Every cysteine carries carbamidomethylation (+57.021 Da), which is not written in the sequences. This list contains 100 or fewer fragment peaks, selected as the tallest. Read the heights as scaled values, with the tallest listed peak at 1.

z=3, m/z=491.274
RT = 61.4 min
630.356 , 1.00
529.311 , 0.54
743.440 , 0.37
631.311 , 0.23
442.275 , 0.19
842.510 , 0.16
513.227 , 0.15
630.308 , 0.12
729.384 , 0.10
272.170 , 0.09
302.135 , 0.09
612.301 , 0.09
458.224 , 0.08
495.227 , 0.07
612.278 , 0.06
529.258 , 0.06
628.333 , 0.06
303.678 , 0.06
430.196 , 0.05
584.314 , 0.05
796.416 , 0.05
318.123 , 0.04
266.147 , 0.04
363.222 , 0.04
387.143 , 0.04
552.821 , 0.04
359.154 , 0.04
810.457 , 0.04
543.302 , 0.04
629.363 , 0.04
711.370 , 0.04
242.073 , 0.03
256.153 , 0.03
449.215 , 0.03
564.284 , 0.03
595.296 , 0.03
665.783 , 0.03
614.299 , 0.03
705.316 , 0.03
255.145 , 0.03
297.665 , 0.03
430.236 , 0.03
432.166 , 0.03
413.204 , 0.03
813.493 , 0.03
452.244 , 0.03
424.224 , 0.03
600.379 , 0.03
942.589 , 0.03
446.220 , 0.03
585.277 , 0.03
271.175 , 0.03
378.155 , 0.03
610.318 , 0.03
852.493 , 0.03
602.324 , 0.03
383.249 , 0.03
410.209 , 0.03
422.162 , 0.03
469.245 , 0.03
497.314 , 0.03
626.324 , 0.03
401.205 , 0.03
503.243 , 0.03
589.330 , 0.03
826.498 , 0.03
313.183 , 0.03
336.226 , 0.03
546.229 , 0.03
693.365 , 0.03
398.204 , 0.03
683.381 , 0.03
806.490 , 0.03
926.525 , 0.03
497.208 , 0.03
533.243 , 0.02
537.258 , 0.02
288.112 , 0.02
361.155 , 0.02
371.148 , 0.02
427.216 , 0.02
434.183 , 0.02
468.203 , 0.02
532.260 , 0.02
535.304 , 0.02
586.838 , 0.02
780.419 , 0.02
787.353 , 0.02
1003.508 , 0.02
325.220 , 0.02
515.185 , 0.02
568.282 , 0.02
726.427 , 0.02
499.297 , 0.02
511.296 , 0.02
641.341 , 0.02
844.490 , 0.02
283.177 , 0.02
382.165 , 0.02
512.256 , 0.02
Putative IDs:
- TAGSDVVVITSGIPR | firm
Modified residues: none
Monoisotopic mass: 1470.8042 Da
Intensity explained: 54%
Cleavages seen: 7 of 14
Source protein: Malate dehydrogenase (mdh, A5FHP3)
Position in protein: 68-82
Organism: Flavobacterium johnsoniae
Peak assignments: [(255.145, "y2-NH3"), (256.153, "y5-H2O++"), (272.170, "y2"), (302.135, "SDV internal"), (359.154, "GSDV internal"), (363.222, "y7-H2O++"), (401.205, "SDVV internal"), (432.166, "b5"), (442.275, "y4"), (511.296, "y5-H2O"), (513.227, "b6-H2O"), (529.311, "y5"), (612.301, "b7-H2O"), (630.308, "b7"), (630.356, "y6"), (711.370, "b8-H2O"), (726.427, "y7-NH3"), (729.384, "b8"), (743.440, "y7"), (842.510, "y8")]

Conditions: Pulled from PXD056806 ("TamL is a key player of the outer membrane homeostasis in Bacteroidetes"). Derived from Flavobacterium johnsoniae. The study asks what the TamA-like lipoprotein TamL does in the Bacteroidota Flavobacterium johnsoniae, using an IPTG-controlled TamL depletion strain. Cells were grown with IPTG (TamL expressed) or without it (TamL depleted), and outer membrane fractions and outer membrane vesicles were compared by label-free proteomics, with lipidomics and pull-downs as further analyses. enzyme=trypsin. Acquisition was done on timsTOF Pro.